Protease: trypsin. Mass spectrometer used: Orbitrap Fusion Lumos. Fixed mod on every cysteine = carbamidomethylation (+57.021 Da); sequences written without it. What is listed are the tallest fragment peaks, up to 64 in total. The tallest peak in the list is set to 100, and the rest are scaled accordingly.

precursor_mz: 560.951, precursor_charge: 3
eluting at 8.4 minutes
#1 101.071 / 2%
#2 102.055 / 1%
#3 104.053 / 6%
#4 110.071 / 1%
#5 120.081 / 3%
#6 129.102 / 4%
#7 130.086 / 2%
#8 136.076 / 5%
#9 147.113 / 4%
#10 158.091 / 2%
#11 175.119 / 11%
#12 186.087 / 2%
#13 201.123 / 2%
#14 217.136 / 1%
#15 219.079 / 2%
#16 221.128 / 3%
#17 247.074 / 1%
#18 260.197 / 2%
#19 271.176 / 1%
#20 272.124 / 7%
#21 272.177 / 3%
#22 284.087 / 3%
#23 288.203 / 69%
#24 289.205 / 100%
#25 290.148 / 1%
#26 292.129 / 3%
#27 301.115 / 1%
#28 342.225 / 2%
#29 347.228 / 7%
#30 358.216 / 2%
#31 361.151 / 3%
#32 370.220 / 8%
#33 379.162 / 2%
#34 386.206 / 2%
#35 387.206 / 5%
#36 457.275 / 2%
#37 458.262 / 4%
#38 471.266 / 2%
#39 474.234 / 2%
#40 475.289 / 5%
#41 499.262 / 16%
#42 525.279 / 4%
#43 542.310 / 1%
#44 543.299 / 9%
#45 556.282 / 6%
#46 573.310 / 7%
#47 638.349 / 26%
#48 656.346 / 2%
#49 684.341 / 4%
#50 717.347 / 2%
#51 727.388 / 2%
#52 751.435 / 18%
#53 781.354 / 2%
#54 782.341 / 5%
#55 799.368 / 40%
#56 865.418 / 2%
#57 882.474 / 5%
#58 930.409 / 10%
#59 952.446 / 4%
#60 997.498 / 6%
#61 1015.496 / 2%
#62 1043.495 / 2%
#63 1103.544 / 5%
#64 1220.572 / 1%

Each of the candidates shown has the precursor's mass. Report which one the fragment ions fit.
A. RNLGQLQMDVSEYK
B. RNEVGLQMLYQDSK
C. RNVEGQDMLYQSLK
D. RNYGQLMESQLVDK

C, which is RNVEGQDMLYQSLK. The b and y ion matches total 2 for A, 3 for B, 15 for C and 1 for D.

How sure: 0.99
Identified fragments:
y(1) 147.113
y(2) 260.197
y(3) 347.228
y(4) 475.289
y(5) 638.349
y(6) 751.435
y(7) 882.474
y(8) 997.498
b(3) 370.220
b(4) 499.262
b(5) 556.282
b(6) 684.341
b(7) 799.368
b(8) 930.409
b(9) 1043.495
y(1)-H2O 129.102
y(1)-NH3 130.086
y(4)-H2O 457.275
y(4)-NH3 458.262
b(7)-H2O 781.354
b(7)-NH3 782.341
a(3) 342.225
a(4) 471.266
a(6) 656.346
a(9) 1015.496
int(GQ-CO) 158.091
int(GQ) 186.087
int(SL) 201.123
int(DM-CO) 219.079
int(DM) 247.074
int(YQ) 292.129
int(GQD) 301.115
int(YQS-H2O) 361.151
int(YQS) 379.162
imm(Q) 101.071
imm(E) 102.055
imm(M) 104.053
imm(Y) 136.076